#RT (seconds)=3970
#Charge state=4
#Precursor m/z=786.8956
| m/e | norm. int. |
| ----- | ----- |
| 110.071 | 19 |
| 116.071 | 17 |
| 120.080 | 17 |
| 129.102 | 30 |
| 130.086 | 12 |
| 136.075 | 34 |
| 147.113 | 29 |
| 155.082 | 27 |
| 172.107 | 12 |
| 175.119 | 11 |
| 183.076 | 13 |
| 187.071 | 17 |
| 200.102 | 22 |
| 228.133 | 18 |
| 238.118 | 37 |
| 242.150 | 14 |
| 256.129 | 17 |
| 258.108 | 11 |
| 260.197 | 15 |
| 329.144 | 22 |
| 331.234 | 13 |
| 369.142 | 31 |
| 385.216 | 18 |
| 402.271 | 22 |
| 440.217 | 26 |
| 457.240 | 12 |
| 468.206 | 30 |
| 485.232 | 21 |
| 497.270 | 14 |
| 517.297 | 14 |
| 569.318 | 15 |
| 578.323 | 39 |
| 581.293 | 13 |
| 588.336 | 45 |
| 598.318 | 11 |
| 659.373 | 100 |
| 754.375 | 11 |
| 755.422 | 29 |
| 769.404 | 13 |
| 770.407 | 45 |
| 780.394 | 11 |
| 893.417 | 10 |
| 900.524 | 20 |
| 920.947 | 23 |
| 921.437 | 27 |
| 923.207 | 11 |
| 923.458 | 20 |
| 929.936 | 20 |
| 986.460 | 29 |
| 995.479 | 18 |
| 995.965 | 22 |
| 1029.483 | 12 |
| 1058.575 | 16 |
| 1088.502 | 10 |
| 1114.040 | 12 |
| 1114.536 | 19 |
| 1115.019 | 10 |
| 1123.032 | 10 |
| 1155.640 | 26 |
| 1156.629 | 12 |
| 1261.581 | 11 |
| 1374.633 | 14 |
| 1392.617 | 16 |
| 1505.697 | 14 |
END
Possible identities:
1. QAEGVLSSQEYVLSHTEMPGTLQAADAAIK (secure)
Calculated mass: 3143.5445 Da | Bonds covered: 16 of 29 | Observed mass: 3143.553 Da | Order not fixed by the main ion series: Q1-A2, G4-V5, S7-E10, Y11-E17, G20-T21, L22-Q23
Peak assignments: 147.113 [y1], 260.197 [y2], 331.234 [y3], 402.271 [y4], 517.297 [y5], 588.336 [y6], 659.373 [y7], 900.524 [y9], 1058.575 [y11], 1155.640 [y12], 578.323 [y12^2], 200.102 [b2], 329.144 [b3], 485.232 [b5], 598.318 [b6], 1029.483 [b10], 929.936 [b17^2], 1123.032 [b21^2], 129.102 [y1-18], 130.086 [y1-17], 770.407 [y8-17], 385.216 [y8-18^2], 569.318 [y12-18^2], 1114.536 [y21-17^2], 183.076 [b2-17], 369.142 [b4-17], 468.206 [b5-17], 581.293 [b6-17], 754.375 [b8-18], 920.947 [b17-18^2], 921.437 [b17-17^2], 986.460 [b18-18^2], 172.107 [a2], 457.240 [a5], 155.082 [int. PG], 187.071 [int. EG], 238.118 [int. PGT-18], 242.150 [int. LQ], 256.129 [int. PGT], 258.108 [int. QE], 497.270 [int. PGTLQ], 110.071 [immonium H], 136.075 [immonium Y]

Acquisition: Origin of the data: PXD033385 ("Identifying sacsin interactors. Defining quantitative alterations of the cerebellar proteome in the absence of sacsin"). The study's record names Homo sapiens and Mus musculus. The sample: strain: C57BL/6; material: cerebellum; genotype: wild type; extract: whole tissue lysate (8 M urea); method: Orbitrap Exploris 480. Proteins were proteolysed with trypsin. Frag. method: HCD.